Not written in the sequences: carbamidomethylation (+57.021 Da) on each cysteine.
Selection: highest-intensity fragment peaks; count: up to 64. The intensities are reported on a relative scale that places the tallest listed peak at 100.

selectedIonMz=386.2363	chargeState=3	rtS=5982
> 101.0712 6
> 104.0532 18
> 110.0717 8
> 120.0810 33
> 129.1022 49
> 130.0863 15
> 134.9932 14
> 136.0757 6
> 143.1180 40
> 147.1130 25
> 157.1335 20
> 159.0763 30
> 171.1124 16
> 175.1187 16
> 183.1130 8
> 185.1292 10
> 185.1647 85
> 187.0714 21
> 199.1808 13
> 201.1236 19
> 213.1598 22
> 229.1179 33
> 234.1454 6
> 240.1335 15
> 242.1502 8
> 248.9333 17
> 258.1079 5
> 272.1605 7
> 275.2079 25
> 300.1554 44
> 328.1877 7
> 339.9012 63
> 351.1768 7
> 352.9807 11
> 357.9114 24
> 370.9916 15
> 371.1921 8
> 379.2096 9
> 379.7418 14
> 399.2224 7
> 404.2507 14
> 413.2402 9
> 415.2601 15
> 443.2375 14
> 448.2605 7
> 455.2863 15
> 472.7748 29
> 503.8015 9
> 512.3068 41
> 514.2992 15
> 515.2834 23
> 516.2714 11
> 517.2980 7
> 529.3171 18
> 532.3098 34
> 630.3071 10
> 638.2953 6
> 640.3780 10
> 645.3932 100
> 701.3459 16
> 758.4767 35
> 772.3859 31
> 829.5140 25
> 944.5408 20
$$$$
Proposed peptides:
1) VLDAIIQEKK - 0.99
From protein: Structural maintenance of chromosomes protein 4 (SMC4, Q9NTJ3) | Protein positions: 599-608 | Species: Homo sapiens | Measured neutral mass: 1155.687 Da | Order not fixed by the main ion series: none
Fragment assignments: 101.0712 imm. Q, 129.1022 y1-18, 130.0863 y1-17, 147.1130 y1, 157.1335 internal AI-28, 159.0763 internal DA-28, 185.1292 internal AI, 185.1647 a2, 187.0714 internal DA, 201.1236 internal LD-28, 213.1598 b2, 229.1179 internal LD, 242.1502 internal IQ, 258.1079 internal QE, 275.2079 y2, 300.1554 internal LDA, 328.1877 b3, 371.1921 internal IQE, 379.7418 y6(2+), 399.2224 b4, 404.2507 y3, 413.2402 internal LDAI, 415.2601 y7(2+), 472.7748 y8(2+), 512.3068 b5, 514.2992 y4-18, 515.2834 y4-17, 529.3171 y9(2+), 532.3098 y4, 645.3932 y5, 758.4767 y6, 829.5140 y7, 944.5408 y8

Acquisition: The specimen is from Homo sapiens. Experimental condition: strain: HCC1143; material: cells; extract: HLA class I bound peptides (immunoprecipitation); method: Q Exactive. Acquired with HCD fragmentation.